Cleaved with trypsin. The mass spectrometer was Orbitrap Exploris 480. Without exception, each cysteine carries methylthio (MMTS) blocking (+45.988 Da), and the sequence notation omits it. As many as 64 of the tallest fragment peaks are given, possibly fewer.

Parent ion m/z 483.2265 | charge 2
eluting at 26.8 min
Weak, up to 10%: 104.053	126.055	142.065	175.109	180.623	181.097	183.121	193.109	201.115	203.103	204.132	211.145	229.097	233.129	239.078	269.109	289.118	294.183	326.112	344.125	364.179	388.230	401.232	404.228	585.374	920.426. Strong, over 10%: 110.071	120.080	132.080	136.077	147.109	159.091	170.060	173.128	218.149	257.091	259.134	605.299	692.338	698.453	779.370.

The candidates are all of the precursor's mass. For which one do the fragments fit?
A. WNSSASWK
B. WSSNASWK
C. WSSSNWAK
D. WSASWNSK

Best fit: C
Series b and y, matched ions: 1 for A, 3 for B, 5 for C and 2 for D.

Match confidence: 0.99
Assignments:
- immonium W, 159.091
- y7, 779.370
- y6, 692.338
- y5, 605.299
- y2, 218.149
- y3, 404.228